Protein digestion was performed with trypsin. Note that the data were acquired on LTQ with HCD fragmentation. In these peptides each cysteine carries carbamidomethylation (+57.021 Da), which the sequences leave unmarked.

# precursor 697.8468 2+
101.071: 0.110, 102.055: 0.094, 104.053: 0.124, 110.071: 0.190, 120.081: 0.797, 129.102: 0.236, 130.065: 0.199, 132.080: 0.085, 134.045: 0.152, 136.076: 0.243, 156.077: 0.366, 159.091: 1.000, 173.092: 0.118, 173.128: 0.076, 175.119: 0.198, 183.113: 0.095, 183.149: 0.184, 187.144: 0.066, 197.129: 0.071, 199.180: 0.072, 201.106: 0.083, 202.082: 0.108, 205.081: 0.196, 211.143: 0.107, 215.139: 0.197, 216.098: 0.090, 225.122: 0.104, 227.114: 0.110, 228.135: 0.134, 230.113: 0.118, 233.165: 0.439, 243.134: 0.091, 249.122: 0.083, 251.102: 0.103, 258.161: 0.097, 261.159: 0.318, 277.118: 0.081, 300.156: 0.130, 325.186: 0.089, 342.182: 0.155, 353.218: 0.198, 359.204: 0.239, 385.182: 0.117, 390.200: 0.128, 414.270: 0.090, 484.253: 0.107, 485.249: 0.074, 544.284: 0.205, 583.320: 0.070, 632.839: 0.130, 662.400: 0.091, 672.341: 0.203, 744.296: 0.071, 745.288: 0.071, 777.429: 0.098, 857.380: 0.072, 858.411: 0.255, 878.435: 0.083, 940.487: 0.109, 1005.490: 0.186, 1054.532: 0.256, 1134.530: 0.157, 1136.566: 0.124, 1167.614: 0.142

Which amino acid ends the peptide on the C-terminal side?
Arginine [R].

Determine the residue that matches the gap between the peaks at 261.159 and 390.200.
With a residue mass of 129.043, glutamate (E) matches the gap of 129.041.

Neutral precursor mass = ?
Evaluating 2 × (m/z − 1.00728) gives 1393.679 Da.

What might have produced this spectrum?
- LFEFWQGQPSR: 99%

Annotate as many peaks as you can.
* 175.119 = y(1)
* 359.204 = y(3)
* 544.284 = y(5)
* 672.341 = y(6)
* 858.411 = y(7)
* 1005.490 = y(8)
* 1134.530 = y(9)
* 261.159 = b(2)
* 390.200 = b(3)
* 233.165 = a(2)
* 249.122 = int. FE-CO
* 277.118 = int. FE
* 101.071 = Q immonium
* 102.055 = E immonium
* 120.081 = F immonium
* 159.091 = W immonium

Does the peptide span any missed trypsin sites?
Count: 0.

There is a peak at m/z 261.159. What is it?
Ion b(2) is the peak at m/z 261.159: the first 2 residues (LF), charge 1+.

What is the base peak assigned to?
The peak at m/z 159.091 belongs to W immonium, i.e. the immonium ion of tryptophan.

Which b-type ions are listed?
b2 and b3.